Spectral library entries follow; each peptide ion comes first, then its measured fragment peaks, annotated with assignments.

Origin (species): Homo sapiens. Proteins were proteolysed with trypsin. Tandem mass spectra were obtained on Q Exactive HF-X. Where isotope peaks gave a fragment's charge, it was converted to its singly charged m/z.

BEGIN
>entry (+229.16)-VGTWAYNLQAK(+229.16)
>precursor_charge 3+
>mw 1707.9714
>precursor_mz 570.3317
#Ion m/z	Relative %	Annotation
101.071	2	imm Q
102.055	3
110.071	10
120.081	8
136.076	19	imm Y
159.092	5	imm W
175.119	4
200.140	2
213.091	5
228.134	1
230.170	11	tag ion
248.180	3
266.125	2
278.114	4
279.184	3
329.238	2	b1
376.276	26	y1
386.260	1	b2
447.313	21	y2
471.313	2
487.308	7	b3
504.335	4
519.305	2
542.350	3
542.386	1
558.345	4	y3-NH3
561.834	3
564.334	1
575.372	14	y3
615.365	3
645.394	2	a4
651.405	3
673.388	10	b4
688.455	4	y4
716.429	2	a5
716.470	2
744.424	25	b5
779.462	2
802.500	2	y5
907.483	6	b6
1000.621	2
1021.531	9	b7
1044.579	4
1113.707	3
1134.615	2	b8
1183.729	3
1200.734	5
1214.685	3
1330.797	2
1368.876	2
1386.892	4
1487.941	5
1515.937	24
1552.873	23
1587.008	4
1615.005	23
1708.998	100
1728.089	10
1829.135	2
1857.131	10
1971.176	6
2011.208	1
2183.243	2
2201.265	1
END
Assignment confidence: confident, 99%

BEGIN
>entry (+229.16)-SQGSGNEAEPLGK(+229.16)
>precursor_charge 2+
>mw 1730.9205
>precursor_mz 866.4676
#Ion m/z	Relative %	Annotation
173.150	2
175.119	1
186.153	1
188.160	1
230.170	20	tag ion
289.208	2	a1
317.202	5	b1
376.275	5	y1
417.266	2	a2
433.297	14	y2
445.260	5	b2
487.311	1
502.282	3	b3
546.381	2	y3
589.314	3	b4
643.434	33	y4
646.336	1	b5
682.599	1
754.466	1	y5-H2O
760.379	4	b6
772.478	4	y5
843.514	4	y6
861.428	2	a7
889.422	6	b7
932.462	1	a8
960.458	6	b8
1061.506	5	a9
1072.475	1	b9-NH3
1089.501	18	b9
1143.626	2	y9
1287.677	2	y11
1299.638	3	b11
1374.670	1
1502.761	1
1557.780	4
1573.803	3
1575.803	18
1713.911	11
1731.928	100	precursor
END
Assignment confidence: confident, 99%

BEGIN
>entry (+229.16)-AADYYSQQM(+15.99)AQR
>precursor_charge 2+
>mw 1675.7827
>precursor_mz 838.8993
#Ion m/z	Relative %	Annotation
101.071	1	imm Q
136.076	2	imm Y
175.119	8	y1
176.160	2
200.103	1
213.753	1
213.760	2
213.766	2
213.773	1
216.098	1
230.170	9	tag ion
273.212	3	a1
286.151	1	y2-NH3
301.207	7	b1
303.178	1	y2
340.162	1
357.189	2	y3-NH3
372.199	2
372.246	3	b2
374.215	3	y3
440.225	1
487.272	19	b3
650.337	6	b4
771.884	2
775.501	1
785.405	2	a5
798.395	1
798.890	2
800.400	2	y7-CH4SO
813.400	7	b5
830.396	1
830.947	2
831.889	3
901.434	2
963.463	1	y8-CH4SO
964.469	1	y8-CH4SO M+1
1011.483	1
1028.490	3	b7
1127.531	14
1157.552	1
1241.556	3	y10-CH4SO
1312.591	5	y11-CH4SO
1383.628	4
1438.642	1
1455.667	23
1459.674	7
1527.740	13
1613.797	100
1677.798	8
END
Assignment confidence: confident, 99%

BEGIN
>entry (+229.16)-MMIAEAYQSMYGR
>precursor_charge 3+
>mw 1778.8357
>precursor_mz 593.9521
#Ion m/z	Relative %	Annotation
101.071	5	imm Q
101.115	4
102.055	16	imm E
110.071	14
119.049	4
120.081	26
133.086	10
136.076	70	imm Y
158.092	3	y1-NH3
159.092	4
175.119	10	y1
177.112	2
201.087	3
215.114	3	y2-NH3
230.170	34	tag ion
244.093	2
248.181	6
261.090	17
283.144	3
345.197	3
349.261	4
361.210	6	b1
376.276	50
378.177	4	y3-NH3
386.260	3
395.203	4	y3
456.339	2
475.343	2
492.250	10	b2
523.872	3
524.348	4
526.243	3	y4
544.330	4
605.335	12	b3
613.277	15	y5
655.358	3
665.391	3
676.373	13	b4
686.409	6
724.310	2	y6-NH3
741.335	5	y6
751.418	3
805.414	17	b5
876.450	9	b6
904.397	5	y7
922.539	8
947.667	7
1028.584	3
1045.682	23
1051.584	8
1120.609	3
1266.679	4
1443.691	3
1601.809	4
1651.870	9
1654.874	13
1694.972	6
1738.013	4
1809.997	100
1909.066	19
2022.153	11
2124.199	3
2151.191	12
2280.236	4
END
Assignment confidence: confident, 99%